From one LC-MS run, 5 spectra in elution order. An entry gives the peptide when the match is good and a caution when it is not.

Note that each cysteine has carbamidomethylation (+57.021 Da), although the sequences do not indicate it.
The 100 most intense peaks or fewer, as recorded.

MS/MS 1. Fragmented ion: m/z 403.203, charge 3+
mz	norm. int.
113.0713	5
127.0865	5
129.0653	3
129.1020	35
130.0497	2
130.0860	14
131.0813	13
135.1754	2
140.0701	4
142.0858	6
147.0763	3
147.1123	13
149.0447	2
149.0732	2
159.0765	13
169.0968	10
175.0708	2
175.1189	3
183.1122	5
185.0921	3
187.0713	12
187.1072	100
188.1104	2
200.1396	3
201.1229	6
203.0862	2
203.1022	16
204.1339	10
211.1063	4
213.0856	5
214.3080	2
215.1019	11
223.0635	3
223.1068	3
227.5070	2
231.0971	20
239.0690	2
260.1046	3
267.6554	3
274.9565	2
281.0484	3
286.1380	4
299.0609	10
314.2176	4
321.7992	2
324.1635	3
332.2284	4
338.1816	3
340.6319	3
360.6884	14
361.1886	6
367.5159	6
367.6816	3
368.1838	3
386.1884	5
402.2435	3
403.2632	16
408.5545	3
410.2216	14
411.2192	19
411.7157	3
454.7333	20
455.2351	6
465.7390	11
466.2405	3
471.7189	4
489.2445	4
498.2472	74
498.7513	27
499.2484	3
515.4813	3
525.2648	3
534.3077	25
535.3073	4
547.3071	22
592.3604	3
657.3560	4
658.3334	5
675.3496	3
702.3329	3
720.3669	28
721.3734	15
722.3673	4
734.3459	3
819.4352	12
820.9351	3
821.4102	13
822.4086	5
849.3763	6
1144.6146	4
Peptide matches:
1) DPSSVARYQGK (75%)
Peak identities: 147.11: y1 +K; 204.13: y2 +G; 213.09: b2 +DP; 129.10: y1-H2O; 130.09: y1-NH3; 187.11: y2-NH3; 185.09: a2; 188.11: y2-NH3 isotope

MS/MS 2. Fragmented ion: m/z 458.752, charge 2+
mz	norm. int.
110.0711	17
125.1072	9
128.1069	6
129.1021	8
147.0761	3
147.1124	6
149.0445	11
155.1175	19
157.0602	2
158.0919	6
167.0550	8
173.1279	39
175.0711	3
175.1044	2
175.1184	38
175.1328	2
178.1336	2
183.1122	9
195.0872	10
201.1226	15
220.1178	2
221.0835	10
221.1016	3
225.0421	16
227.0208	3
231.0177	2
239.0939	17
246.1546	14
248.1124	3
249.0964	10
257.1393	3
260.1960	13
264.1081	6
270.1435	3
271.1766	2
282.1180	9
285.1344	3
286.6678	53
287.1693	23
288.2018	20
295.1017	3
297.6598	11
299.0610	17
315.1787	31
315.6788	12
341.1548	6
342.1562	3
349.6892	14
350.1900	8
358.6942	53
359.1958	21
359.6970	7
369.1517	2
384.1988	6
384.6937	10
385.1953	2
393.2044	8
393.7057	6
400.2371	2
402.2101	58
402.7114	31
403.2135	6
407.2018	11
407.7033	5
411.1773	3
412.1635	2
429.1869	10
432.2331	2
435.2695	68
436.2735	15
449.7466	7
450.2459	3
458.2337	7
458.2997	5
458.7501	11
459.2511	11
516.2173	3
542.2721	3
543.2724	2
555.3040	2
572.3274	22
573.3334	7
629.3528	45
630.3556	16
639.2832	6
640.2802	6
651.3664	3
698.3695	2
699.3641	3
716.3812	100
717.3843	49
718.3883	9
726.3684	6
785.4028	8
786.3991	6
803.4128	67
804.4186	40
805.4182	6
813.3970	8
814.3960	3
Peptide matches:
1) LSSGHFLR (99%)
Organism: Homo sapiens | Stretches of unproven order: none
Peak identities: 175.12: y1 +R; 288.20: y2 +L; 435.27: y3 +F; 572.33: y4 +H; 286.67: y4++; 629.35: y5 +G; 315.18: y5++; 716.38: y6 +S; 358.69: y6++; 803.41: y7 +S; 402.21: y7++; 201.12: b2 +LS; 158.09: y1-NH3; 271.18: y2-NH3; 555.30: y4-NH3; 698.37: y6-H2O; 349.69: y6-H2O++; 785.40: y7-H2O; 393.20: y7-H2O++; 183.11: b2-H2O; 270.14: b3-H2O; 173.13: a2; 449.75: precursor-H2O++; 458.75: precursor++; 147.08: internal SS-CO; 157.06: internal SS-H2O; 175.07: internal SS; 195.09: internal GH; 257.14: internal HF-CO; 264.11: internal SGH-H2O; 282.12: internal SGH; 285.13: internal HF; 342.16: internal GHF; 369.15: internal SSGH; 429.19: internal SGHF; 110.07: Imm-H; 287.17: y4++ isotope; 315.68: y5++ isotope; 350.19: y6-H2O++ isotope; 359.20: y6++ isotope; 359.70: y6++ 2nd isotope; 393.71: y7-H2O++ isotope; 402.71: y7++ isotope; 403.21: y7++ 2nd isotope; 436.27: y3 isotope; 450.25: precursor-H2O++ isotope; 459.25: precursor++ isotope; 573.33: y4 isotope; 630.36: y5 isotope; 717.38: y6 isotope; 718.39: y6 2nd isotope; 786.40: y7-H2O isotope; 804.42: y7 isotope; 805.42: y7 2nd isotope

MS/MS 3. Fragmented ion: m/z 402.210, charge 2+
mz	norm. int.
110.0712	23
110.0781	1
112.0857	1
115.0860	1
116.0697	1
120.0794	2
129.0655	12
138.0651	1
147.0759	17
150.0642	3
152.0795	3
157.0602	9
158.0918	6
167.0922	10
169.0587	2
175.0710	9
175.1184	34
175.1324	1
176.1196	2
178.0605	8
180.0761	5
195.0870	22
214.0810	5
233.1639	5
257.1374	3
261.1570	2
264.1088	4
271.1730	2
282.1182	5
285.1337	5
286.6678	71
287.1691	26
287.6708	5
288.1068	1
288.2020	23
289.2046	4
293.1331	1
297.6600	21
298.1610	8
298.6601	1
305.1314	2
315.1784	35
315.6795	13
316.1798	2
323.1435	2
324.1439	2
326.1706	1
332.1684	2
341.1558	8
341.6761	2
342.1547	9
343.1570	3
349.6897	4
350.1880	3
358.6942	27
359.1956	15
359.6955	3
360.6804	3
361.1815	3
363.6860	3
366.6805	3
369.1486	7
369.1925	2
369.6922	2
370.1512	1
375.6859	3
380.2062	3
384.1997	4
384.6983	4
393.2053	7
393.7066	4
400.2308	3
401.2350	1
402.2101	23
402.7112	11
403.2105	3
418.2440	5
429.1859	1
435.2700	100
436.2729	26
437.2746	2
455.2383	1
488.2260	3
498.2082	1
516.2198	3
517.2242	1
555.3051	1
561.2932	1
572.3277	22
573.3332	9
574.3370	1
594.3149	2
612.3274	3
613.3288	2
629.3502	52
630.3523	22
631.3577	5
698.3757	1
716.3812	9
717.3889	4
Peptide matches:
1) SSGHFLR (99%)
Organism: Homo sapiens | Stretches of unproven order: none
Peak identities: 175.12: y1 +R; 288.20: y2 +L; 435.27: y3 +F; 572.33: y4 +H; 286.67: y4++; 629.35: y5 +G; 315.18: y5++; 716.38: y6 +S; 358.69: y6++; 175.07: b2 +SS; 369.15: b4 +GH; 516.22: b5 +F; 158.09: y1-NH3; 271.17: y2-NH3; 418.24: y3-NH3; 555.31: y4-NH3; 612.33: y5-NH3; 698.38: y6-H2O; 349.69: y6-H2O++; 157.06: b2-H2O; 214.08: b3-H2O; 498.21: b5-H2O; 147.08: a2; 341.16: a4; 488.23: a5; 393.21: precursor-H2O++; 402.21: precursor++; 167.09: internal GH-CO; 195.09: internal GH; 233.16: internal FL-CO; 257.14: internal HF-CO; 261.16: internal FL; 264.11: internal SGH-H2O; 282.12: internal SGH; 285.13: internal HF; 342.15: internal GHF; 429.19: internal SGHF; 455.24: internal GHFL; 110.07: Imm-H; 112.09: Imm-R-NH3; 120.08: Imm-F; 176.12: y1 isotope; 287.17: y4++ isotope; 287.67: y4++ 2nd isotope; 289.20: y2 isotope; 315.68: y5++ isotope; 316.18: y5++ 2nd isotope; 343.16: internal GHF isotope; 350.19: y6-H2O++ isotope; 359.20: y6++ isotope; 359.70: y6++ 2nd isotope; 370.15: b4 isotope; 393.71: precursor-H2O++ isotope; 402.71: precursor++ isotope; 403.21: precursor++ 2nd isotope; 436.27: y3 isotope; 437.27: y3 2nd isotope; 517.22: b5 isotope; 573.33: y4 isotope; 574.34: y4 2nd isotope; 613.33: y5-NH3 isotope; 630.35: y5 isotope; 631.36: y5 2nd isotope; 717.39: y6 isotope

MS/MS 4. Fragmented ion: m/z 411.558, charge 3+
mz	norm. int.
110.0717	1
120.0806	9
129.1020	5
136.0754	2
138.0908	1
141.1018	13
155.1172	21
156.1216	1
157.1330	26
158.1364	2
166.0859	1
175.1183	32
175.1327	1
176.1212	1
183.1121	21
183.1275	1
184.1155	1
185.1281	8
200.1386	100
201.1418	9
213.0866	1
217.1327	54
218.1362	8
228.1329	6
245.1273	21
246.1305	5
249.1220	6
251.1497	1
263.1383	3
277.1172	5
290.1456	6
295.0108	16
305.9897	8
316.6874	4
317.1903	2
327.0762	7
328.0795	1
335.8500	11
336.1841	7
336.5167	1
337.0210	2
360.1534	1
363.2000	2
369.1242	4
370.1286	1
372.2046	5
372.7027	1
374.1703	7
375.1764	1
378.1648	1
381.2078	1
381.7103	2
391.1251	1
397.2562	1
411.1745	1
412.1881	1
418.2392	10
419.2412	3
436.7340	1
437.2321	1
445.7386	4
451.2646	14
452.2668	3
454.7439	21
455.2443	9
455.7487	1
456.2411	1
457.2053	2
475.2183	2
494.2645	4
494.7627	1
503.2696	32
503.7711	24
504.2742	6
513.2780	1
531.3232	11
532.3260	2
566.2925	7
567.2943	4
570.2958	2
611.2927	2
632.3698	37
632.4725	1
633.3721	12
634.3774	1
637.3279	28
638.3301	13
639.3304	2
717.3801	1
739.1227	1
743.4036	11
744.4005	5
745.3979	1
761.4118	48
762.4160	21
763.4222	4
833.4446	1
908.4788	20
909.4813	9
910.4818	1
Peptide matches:
1) NIPFETLKDR (99%)
Organism: Homo sapiens | Stretches of unproven order: N1-I2
Peak identities: 175.12: y1 +R; 290.15: y2 +D; 418.24: y3 +K; 531.32: y4 +L; 632.37: y5 +T; 316.69: y5++; 761.41: y6 +E; 381.21: y6++; 908.48: y7 +F; 454.74: y7++; 503.27: y8++ +P; 335.85: y8+++; 228.13: b2 +NI; 743.40: y6-H2O; 372.20: y6-H2O++; 445.74: y7-H2O++; 494.26: y8-H2O++; 200.14: a2; 217.13: internal PF-CO; 245.13: internal PF; 249.12: internal FE-CO; 277.12: internal FE; 360.15: internal FET-H2O; 374.17: internal PFE; 378.16: internal FET; 475.22: internal PFET; 120.08: Imm-F; 176.12: y1 isotope; 201.14: a2 isotope; 218.14: internal PF-CO isotope; 246.13: internal PF isotope; 317.19: y5++ isotope; 336.18: y8+++ isotope; 336.52: y8+++ 2nd isotope; 372.70: y6-H2O++ isotope; 375.18: internal PFE isotope; 419.24: y3 isotope; 455.24: y7++ isotope; 455.75: y7++ 2nd isotope; 494.76: y8-H2O++ isotope; 503.77: y8++ isotope; 504.27: y8++ 2nd isotope; 532.33: y4 isotope; 633.37: y5 isotope; 634.38: y5 2nd isotope; 744.40: y6-H2O isotope; 745.40: y6-H2O 2nd isotope; 762.42: y6 isotope; 763.42: y6 2nd isotope; 909.48: y7 isotope; 910.48: y7 2nd isotope

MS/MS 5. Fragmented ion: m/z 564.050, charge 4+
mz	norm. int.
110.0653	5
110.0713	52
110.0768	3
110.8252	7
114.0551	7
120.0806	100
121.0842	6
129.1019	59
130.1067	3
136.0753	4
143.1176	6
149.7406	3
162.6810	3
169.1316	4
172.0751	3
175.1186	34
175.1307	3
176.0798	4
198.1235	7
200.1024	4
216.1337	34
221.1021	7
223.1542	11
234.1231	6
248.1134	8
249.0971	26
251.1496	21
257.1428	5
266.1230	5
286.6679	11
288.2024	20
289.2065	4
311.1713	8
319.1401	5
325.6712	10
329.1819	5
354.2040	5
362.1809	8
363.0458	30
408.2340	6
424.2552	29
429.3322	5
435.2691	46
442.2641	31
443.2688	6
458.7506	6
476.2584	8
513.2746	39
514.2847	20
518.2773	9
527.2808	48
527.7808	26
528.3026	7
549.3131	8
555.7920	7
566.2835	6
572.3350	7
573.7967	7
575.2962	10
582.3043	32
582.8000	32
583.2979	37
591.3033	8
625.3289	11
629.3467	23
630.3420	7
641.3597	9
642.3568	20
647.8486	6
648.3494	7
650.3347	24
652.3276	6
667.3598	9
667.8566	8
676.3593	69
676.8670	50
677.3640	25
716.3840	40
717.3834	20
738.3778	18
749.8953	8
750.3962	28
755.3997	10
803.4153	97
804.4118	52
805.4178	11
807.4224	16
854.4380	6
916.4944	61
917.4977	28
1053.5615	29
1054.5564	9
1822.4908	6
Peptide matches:
1) [+43.0058]-QRIAQNFGLQHLSSGHFLR via the M+1 peak (90%)
Organism: Homo sapiens | Stretches of unproven order: R2-N6
Peak identities: 175.12: y1 +R; 288.20: y2 +L; 435.27: y3 +F; 572.34: y4 +H; 286.67: y4++; 629.35: y5 +G; 716.38: y6 +S; 803.42: y7 +S; 916.49: y8 +L; 458.75: y8++; 1053.56: y9 +H; 527.28: y9++; 591.30: y10++ +Q; 647.85: y11++ +L; 676.36: y12++ +G; 749.90: y13++ +F; 172.08: b1 +[+43.0058]-Q; 518.28: y9-H2O++; 582.30: y10-H2O++; 667.36: y12-H2O++; 200.10: internal AQ; 223.15: internal HL-CO; 251.15: internal HL; 266.12: internal QH; 319.14: internal NFG; 110.07: Imm-H; 120.08: Imm-F; 121.08: Imm-F isotope; 289.21: y2 isotope; 527.78: y9++ isotope; 648.35: y11++ isotope; 667.86: y12-H2O++ isotope; 676.87: y12++ isotope; 677.36: y12++ 2nd isotope; 717.38: y6 isotope; 750.40: y13++ isotope; 804.41: y7 isotope; 805.42: y7 2nd isotope; 917.50: y8 isotope; 1054.56: y9 isotope

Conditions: Sample source (organism): Homo sapiens. Tandem mass spectra were obtained by HCD.